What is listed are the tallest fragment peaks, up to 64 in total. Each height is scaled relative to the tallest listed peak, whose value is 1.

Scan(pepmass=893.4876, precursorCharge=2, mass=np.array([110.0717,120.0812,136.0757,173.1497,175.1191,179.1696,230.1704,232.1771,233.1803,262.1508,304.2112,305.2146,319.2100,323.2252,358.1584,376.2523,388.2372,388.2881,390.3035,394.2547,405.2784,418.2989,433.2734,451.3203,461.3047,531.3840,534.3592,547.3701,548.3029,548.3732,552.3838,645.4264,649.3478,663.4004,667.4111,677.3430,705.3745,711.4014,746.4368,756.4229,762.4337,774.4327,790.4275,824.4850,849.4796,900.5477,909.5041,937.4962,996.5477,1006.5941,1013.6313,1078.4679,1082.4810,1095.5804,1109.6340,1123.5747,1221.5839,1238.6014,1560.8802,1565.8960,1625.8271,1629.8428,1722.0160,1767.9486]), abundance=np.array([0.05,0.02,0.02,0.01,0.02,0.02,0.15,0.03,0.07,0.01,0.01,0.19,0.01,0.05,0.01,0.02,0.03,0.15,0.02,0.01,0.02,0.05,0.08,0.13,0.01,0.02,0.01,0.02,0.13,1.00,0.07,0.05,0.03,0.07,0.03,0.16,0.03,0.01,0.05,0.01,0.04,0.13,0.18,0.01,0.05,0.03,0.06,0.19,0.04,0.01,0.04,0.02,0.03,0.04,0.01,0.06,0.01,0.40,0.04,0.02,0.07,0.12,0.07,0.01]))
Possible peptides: {"(+304.21)-QDELFWDPK(+304.21)": 0.99}
Calculated monoisotopic mass: 1784.9594 Da
Intensity explained: 64%
Bond coverage: 8 of 8
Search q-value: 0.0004
Taxon: Python bivittatus
Residues the ladder does not order: none
Matched peaks: 548.3732 = y2, 1238.6014 = b7, 305.2146 = cleaved tag, 937.4962 = b5, 790.4275 = b4, 677.3430 = b3, 548.3029 = b2, 451.3203 = y1, 433.2734 = b1, 663.4004 = y3, 909.5041 = a5, 1123.5747 = b6, 849.4796 = y4, 762.4337 = a4, 996.5477 = y5, 1095.5804 = a6, 649.3478 = a3, 120.0812 = imm F, 405.2784 = a1, 358.1584 = int DEL, 1109.6340 = y6, 1221.5839 = b7-NH3

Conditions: Source organism: Python bivittatus. Experimental condition: material: heart ventricle tissue; mixed: pooled feeding timepoints (TMT multiplex). Proteolysis was carried out with trypsin. What were the spectra measured on? Q Exactive HF-X. Processing: isotope clusters collapsed and converted to charge 1; other peaks left as measured.